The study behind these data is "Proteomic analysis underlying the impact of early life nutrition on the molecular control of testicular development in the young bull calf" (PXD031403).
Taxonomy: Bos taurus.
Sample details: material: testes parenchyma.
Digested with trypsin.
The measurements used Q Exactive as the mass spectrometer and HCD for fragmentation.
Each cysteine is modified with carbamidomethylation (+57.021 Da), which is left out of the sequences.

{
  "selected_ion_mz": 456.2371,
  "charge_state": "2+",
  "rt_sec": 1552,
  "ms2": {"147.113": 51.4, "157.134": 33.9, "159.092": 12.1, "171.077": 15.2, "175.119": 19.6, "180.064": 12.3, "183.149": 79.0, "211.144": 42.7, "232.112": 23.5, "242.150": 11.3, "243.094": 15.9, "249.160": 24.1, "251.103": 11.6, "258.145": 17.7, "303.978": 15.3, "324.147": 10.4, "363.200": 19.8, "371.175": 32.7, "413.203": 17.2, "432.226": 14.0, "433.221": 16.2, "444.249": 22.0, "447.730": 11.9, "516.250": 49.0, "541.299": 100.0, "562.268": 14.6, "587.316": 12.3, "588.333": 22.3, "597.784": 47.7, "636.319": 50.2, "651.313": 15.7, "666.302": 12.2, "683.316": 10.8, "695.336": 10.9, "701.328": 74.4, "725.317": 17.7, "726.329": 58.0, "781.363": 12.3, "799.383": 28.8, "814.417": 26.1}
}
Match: PLCPPAEK
Confidence: 0.99
Molecular formula: C40H66N10O12S | Bond coverage: 6 of 7 | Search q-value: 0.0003 | Peptide ends: one end was not made by the enzyme
Peak identities: y(5) = 541.299, a(2) = 183.149, y(6) = 701.328, y(1) = 147.113, b(6) = 636.319, b(2) = 211.144, b(3) = 371.175, y(7) = 814.417, y(4) = 444.249, y(2)-18 = 258.145, y(6)-18 = 683.316